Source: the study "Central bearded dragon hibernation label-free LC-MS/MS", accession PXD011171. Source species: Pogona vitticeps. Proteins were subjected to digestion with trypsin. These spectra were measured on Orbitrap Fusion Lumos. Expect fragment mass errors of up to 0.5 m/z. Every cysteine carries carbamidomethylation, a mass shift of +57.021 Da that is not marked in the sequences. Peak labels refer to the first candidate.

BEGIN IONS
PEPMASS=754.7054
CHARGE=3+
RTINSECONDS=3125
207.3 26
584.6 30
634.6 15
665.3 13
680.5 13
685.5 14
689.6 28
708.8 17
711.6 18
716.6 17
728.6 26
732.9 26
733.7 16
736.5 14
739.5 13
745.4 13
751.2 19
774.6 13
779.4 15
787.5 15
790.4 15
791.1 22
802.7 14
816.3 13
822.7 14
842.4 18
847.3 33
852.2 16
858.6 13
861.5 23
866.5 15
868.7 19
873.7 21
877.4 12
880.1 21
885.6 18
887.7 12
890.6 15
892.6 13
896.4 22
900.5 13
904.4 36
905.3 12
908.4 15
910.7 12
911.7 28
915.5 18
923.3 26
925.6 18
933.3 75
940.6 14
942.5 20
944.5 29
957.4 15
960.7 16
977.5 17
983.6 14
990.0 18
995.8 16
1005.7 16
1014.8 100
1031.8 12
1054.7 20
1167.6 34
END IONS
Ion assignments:
685.5,y7
885.6,y9 +EA
942.5,y10 +G
1167.6,y12 +PK
584.6,y12²⁺
732.9,y15²⁺ +SPL
790.4,y16²⁺ +D
847.3,y17²⁺ +L
904.4,y18²⁺ +D
933.3,y19²⁺ +G
1014.8,y20²⁺ +Y
925.6,y10-NH3
665.3,b6-H2O
207.3,a2
680.5,b13-H2O²⁺ or y14-H2O²⁺
689.6,b13²⁺ or y14²⁺
Proposed peptide: SFYGDLDSPLPKGEAGGPPTTR, probability 99%
Formula: C100H152N26O34; Calculated mass: 2261.0964 Da; Precursor error: -0.9 ppm; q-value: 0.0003; Measured neutral mass: 2261.094 Da; Residues whose order the peaks leave open: S1-F2, S8-L10, P11-K12, E14-A15, G16-R22